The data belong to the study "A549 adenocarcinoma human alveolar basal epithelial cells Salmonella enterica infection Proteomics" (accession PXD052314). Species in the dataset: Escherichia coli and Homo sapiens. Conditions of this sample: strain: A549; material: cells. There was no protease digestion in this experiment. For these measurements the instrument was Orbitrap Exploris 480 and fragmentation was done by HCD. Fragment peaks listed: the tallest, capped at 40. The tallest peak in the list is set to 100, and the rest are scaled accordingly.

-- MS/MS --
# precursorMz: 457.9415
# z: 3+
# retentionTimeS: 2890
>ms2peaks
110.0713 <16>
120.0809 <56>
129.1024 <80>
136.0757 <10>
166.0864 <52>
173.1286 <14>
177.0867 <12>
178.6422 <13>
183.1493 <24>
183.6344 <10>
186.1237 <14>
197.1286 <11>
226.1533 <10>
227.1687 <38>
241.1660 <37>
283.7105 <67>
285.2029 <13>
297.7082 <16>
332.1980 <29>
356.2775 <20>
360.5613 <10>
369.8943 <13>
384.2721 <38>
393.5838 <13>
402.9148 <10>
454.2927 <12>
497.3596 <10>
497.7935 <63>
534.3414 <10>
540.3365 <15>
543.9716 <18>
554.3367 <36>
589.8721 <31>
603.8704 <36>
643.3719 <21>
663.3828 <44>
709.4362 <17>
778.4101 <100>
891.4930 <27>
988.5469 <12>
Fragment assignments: y1 166.0864, y4 534.3414, y5 663.3828, y5^2 332.1980, y6 778.4101, y7 891.4930, y8 988.5469, b2 285.2029, b3 384.2721, b4^2 241.1660, b5^2 297.7082, b6 709.4362, b8^2 497.7935, b9^2 554.3367, b10^2 603.8704, b3-18^2 183.6344, a3 356.2775, int(VP) 197.1286, F immonium 120.0809
Match: RKVPLDERIVF, confident
Mods: none | Theoretical neutral mass: 1370.8034 Da | Error: -0.5 ppm | Intensity explained: 58% | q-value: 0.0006